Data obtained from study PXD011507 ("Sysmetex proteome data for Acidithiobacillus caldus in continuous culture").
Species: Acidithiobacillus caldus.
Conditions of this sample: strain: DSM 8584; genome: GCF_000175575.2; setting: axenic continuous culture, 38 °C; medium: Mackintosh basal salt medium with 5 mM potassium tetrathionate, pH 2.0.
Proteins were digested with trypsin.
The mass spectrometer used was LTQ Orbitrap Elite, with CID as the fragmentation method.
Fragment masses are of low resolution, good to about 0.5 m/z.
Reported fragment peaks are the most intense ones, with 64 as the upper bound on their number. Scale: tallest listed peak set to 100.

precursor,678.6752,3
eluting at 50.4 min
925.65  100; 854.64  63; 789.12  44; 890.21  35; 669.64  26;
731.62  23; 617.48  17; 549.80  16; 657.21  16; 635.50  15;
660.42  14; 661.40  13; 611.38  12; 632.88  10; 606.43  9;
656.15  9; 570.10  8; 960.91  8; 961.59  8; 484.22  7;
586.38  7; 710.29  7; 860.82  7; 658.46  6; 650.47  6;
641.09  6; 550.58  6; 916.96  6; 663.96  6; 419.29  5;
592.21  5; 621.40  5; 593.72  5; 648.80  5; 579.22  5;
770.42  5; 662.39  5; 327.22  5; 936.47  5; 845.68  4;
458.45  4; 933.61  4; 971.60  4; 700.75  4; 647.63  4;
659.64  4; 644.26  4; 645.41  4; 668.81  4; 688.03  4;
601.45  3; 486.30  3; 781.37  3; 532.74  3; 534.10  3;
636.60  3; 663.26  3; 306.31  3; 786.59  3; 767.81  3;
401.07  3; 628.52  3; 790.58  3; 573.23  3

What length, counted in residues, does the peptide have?
18 residues long.

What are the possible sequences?
LAAAMDSYIPM[Oxidation]PERPIDK
Assignment confidence: 0.98

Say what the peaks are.
y5 (628.52) | y9^2+ (549.80) | y10^2+ +I (606.43) | y11^2+ +Y (688.03) | y12^2+ +S (731.62) | y13^2+ +D (789.12) | y14^3+ +M (570.10) | y15^2+ +A (890.21) | y16^2+ +A (925.65) | y16^3+ (617.48) | y17^2+ +A (960.91) | b4 (327.22) | b6 +MD (573.23) | b7 +S (660.42) | b9 +YI (936.47) | y5-NH3 or y16-H2O^3+ (611.38) | y14^2+ or y7 (854.64)

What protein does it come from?
Elongation factor Tu (tuf, A0A1E7YQP0), residues 194 to 211.

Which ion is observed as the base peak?
The m/z 925.65 peak is y16^2+, meaning the last 16 residues (AAMDSYIPMPERPIDK), charge 2+.